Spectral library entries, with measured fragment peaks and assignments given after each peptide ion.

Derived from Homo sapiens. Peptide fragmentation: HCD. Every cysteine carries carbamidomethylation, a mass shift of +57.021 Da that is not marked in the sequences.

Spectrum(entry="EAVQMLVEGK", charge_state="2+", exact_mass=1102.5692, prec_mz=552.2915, mz_values=np.array([110.422, 111.023, 116.951, 117.102, 117.299, 119.320, 129.103, 130.086, 133.061, 136.076, 144.571, 147.113, 147.711, 155.082, 173.092, 183.077, 185.165, 186.123, 187.071, 201.087, 204.134, 209.147, 213.160, 213.992, 217.137, 221.085, 228.134, 229.118, 232.112, 245.132, 254.150, 255.008, 260.106, 282.145, 286.139, 299.171, 315.166, 333.176, 356.163, 386.727, 393.712, 410.203, 411.198, 432.243, 448.222, 454.973, 455.235, 464.968, 473.242, 479.976, 480.964, 490.959, 496.986, 527.323, 541.241, 545.331, 555.646, 641.171, 676.369, 786.418, 787.405, 804.429, 903.493]), intensity_values=np.array([0.070, 0.021, 0.023, 0.032, 0.024, 0.027, 0.221, 0.059, 0.323, 0.063, 0.025, 0.080, 0.035, 0.213, 0.292, 0.346, 0.057, 0.083, 0.044, 0.487, 0.650, 0.036, 0.049, 0.081, 0.037, 0.053, 0.369, 0.074, 0.041, 0.062, 0.310, 0.071, 0.073, 0.349, 0.047, 0.190, 0.685, 0.544, 0.084, 0.043, 0.345, 0.529, 0.054, 0.515, 0.052, 0.699, 0.058, 0.447, 0.048, 0.230, 0.106, 0.240, 0.058, 0.053, 0.357, 0.514, 0.050, 0.051, 1.000, 0.094, 0.623, 0.296, 0.182]), ann=["", "", "", "", "", "", "y1-H2O", "y1-NH3", "", "", "", "y1", "", "", "a2", "b2-H2O", "LV-CO internal", "y2-H2O", "EG internal", "b2", "y2", "", "LV internal", "", "ML-CO internal", "", "VQ internal", "VE internal", "QM-CO internal", "ML internal", "", "", "QM internal", "b3-H2O", "VEG internal", "AVQ internal", "y3-H2O", "y3", "", "", "y7-H2O++", "b4-H2O", "", "y4", "", "", "", "", "MLVE internal", "", "", "", "", "y5-H2O", "b5-H2O", "y5", "", "", "y6", "y7-H2O", "y7-NH3", "y7", "y8"])
Probability correct: 0.99

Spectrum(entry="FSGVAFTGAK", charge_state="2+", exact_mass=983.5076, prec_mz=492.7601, mz_values=np.array([100.076, 101.071, 102.055, 110.071, 120.081, 129.065, 129.102, 130.086, 136.075, 143.118, 145.096, 147.112, 157.097, 157.133, 159.091, 162.091, 166.061, 173.092, 173.128, 175.118, 177.101, 183.113, 185.091, 185.164, 186.124, 187.107, 187.143, 197.128, 199.180, 201.123, 204.134, 207.112, 215.138, 216.098, 217.098, 226.117, 228.134, 229.114, 234.144, 235.106, 249.123, 251.150, 274.117, 275.171, 279.145, 297.156, 301.185, 376.219, 482.763, 483.262, 518.289, 523.286, 594.323, 605.324, 617.358, 704.391, 710.372, 730.440, 750.413, 759.397, 787.356, 817.482, 837.445, 932.536]), intensity_values=np.array([0.044, 0.101, 0.032, 0.185, 1.000, 0.038, 0.493, 0.099, 0.094, 0.059, 0.045, 0.158, 0.042, 0.033, 0.034, 0.067, 0.212, 0.034, 0.385, 0.133, 0.057, 0.036, 0.032, 0.039, 0.033, 0.122, 0.041, 0.033, 0.116, 0.109, 0.066, 0.197, 0.039, 0.034, 0.036, 0.036, 0.040, 0.031, 0.048, 0.055, 0.035, 0.044, 0.083, 0.056, 0.103, 0.033, 0.048, 0.088, 0.035, 0.036, 0.044, 0.058, 0.146, 0.078, 0.038, 0.105, 0.058, 0.031, 0.129, 0.098, 0.036, 0.037, 0.107, 0.045]), ann=["", "", "", "", "immonium F", "", "y1-H2O", "y1-NH3", "", "", "", "y1", "", "", "", "", "", "", "", "", "", "", "", "", "", "", "", "", "", "y2-NH3", "", "a2", "", "", "b2-H2O", "", "GVA internal", "", "", "b2", "", "", "b3-H2O", "y3", "", "", "", "y4", "", "", "", "y5", "y6", "", "", "", "", "", "y8", "", "", "", "y9", ""])
Probability correct: 0.98